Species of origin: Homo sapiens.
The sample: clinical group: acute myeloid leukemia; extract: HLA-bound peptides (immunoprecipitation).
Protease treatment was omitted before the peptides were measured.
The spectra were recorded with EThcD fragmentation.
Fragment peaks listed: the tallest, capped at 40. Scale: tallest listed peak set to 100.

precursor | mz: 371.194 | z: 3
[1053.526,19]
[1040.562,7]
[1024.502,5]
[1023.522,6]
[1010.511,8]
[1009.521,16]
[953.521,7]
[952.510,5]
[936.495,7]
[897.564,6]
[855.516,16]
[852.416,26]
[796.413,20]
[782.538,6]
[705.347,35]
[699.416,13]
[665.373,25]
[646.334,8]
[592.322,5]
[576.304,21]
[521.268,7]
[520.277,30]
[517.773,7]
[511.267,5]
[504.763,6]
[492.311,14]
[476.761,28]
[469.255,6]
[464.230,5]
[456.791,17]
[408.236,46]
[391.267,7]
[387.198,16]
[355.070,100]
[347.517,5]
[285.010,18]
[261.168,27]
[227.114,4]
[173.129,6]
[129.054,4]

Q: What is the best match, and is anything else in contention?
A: SRFEKMRSA
Assignment confidence: firm
Also possible: none found

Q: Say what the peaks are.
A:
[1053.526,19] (unknown)
[1040.562,7] (unknown)
[1024.502,5] (unknown)
[1023.522,6] (unknown)
[1010.511,8] (unknown)
[1009.521,16] (z8+H+)
[953.521,7] (unknown)
[952.510,5] (c7+)
[936.495,7] (unknown)
[897.564,6] (unknown)
[855.516,16] (unknown)
[852.416,26] (z7+)
[796.413,20] (c6+)
[782.538,6] (unknown)
[705.347,35] (z6+)
[699.416,13] (unknown)
[665.373,25] (c5+)
[646.334,8] (unknown)
[592.322,5] (y5+)
[576.304,21] (z5+)
[521.268,7] (unknown)
[520.277,30] (c8++)
[517.773,7] (unknown)
[511.267,5] (unknown)
[504.763,6] (z8++)
[492.311,14] (unknown)
[476.761,28] (c7++)
[469.255,6] (unknown)
[464.230,5] (y4+)
[456.791,17] (unknown)
[408.236,46] (c3+)
[391.267,7] (unknown)
[387.198,16] (unknown)
[355.070,100] (unknown)
[347.517,5] (unknown)
[285.010,18] (unknown)
[261.168,27] (c2+)
[227.114,4] (b2-NH3+)
[173.129,6] (unknown)
[129.054,4] (unknown)

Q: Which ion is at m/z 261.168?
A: m/z: 261.168 | Ion: c2+ | Description: the first 2 residues (SR), charge 1+